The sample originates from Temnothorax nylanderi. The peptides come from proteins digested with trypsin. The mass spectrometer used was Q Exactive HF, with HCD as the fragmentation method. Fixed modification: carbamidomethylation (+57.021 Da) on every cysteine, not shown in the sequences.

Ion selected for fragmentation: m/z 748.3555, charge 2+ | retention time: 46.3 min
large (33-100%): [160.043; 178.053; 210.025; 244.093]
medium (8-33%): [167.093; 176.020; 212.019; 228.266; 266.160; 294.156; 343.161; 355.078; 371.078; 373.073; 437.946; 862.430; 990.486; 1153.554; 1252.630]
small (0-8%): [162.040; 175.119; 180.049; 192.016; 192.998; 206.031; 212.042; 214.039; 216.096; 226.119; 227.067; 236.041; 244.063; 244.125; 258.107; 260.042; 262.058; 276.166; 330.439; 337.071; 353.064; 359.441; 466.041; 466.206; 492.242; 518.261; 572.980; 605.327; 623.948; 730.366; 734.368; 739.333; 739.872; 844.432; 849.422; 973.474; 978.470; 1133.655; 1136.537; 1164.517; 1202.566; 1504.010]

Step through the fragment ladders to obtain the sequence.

Precursor m/z 748.3555 at 2+ works out to 1494.696 Da neutral mass.

y ions in order from the C-terminus, measured from water plus a proton (19.018):
y1 175.119: +156.101 = R
y2 276.166: +101.047 = T
y4 492.242: +216.076 = perhaps D + T, or E + S (order unknown)
y5 605.327: +113.085 = L/I
y6 734.368: +129.041 = E
y7 862.430: +128.062 = Q
y8 990.486: +128.056 = Q
y9 1153.554: +163.068 = Y
y10 1252.630: +99.076 = V
From the last y ion to the intact peptide (MH+): 243.07 = perhaps D + Q, or E + N (order unknown)

b series, read from the N-terminus, starting from a proton (1.007):
b2 244.093: +243.086 = perhaps D + Q, or E + N, or G + W (order unknown)
b3 343.161: +99.068 = V

Partial sequence: [243.086]VYQQEL[216.076]TR. I and L are not distinguished.

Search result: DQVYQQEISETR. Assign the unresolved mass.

DQ accounts for the 243.086 gap (calc. 243.086).
SE accounts for the 216.076 gap (calc. 216.075).
Peptide mass: 1494.695 Da (calculated).

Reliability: 0.99
Fragment ions:
y1 175.119
y2 276.166
y4 492.242
y5 605.327
y6 734.368
y7 862.430
y8 990.486
y9 1153.554
y10 1252.630
b2 244.093
b3 343.161
b2-NH3 227.067
a2 216.096